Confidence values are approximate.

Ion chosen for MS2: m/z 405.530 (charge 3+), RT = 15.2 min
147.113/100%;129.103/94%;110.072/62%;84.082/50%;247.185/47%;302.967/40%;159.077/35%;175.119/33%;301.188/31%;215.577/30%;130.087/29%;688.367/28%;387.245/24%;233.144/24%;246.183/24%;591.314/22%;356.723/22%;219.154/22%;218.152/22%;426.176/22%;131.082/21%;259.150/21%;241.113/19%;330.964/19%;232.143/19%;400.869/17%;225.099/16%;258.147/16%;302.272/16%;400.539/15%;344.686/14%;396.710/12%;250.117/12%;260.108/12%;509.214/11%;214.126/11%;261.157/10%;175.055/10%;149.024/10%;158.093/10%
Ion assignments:
147.113	y1+ +K
261.157	y2+ +N
131.082	y2++
591.314	y5+ +SDK
688.367	y6+ +P
344.686	y6++
225.099	b2+ +HS
426.176	b4+ +SN
129.103	y1-H2O+
130.087	y1-NH3+
509.214	b5-H2O+
84.082	immonium K-NH3
110.072	immonium H
Possible peptides:
1. HSSNTPSDKNK: 99%
Modifications: none
Monoisotopic mass: 1213.5687 Da
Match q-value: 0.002
Measured neutral mass: 1213.568 Da
Stretches of unproven order: H1-S2, S3-N4, S7-K9

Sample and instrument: Source organism: Ectocarpus siliculosus. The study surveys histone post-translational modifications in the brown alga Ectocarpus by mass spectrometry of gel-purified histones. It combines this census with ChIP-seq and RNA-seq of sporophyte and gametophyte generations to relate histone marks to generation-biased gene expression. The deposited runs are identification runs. Sample conditions: strain: Ec32; material: histones from isolated nuclei; extract: acid-extracted histones, SDS-PAGE gel band, protease digest. Digestion of the proteins employed trypsin. Fragment spectra were generated by HCD and measured on Q Exactive HF-X.